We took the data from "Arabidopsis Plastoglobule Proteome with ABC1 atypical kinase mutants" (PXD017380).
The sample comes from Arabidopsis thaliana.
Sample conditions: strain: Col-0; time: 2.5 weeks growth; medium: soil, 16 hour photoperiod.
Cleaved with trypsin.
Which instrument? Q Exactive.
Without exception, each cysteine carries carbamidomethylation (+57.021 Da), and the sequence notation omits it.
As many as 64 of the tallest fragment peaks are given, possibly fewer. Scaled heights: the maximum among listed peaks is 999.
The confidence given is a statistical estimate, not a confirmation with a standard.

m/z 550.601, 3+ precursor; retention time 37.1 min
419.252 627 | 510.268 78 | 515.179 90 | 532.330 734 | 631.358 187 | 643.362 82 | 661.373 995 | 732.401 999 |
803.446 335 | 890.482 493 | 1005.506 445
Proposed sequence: GSDSANLDSAAEIMIR 0.90
PTMs: none; Chemical formula: C66H112N20O27S; Monoisotopic mass: 1648.7726 Da; Share of listed intensity explained: 63%; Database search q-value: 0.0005; Measured neutral mass: 1648.781 Da
Annotated peaks: y4 (532.33); y5 (661.37); y7 (803.45); y8 (890.48); y9 (1005.51); y5-H2O (643.36); b6-NH3 (515.18)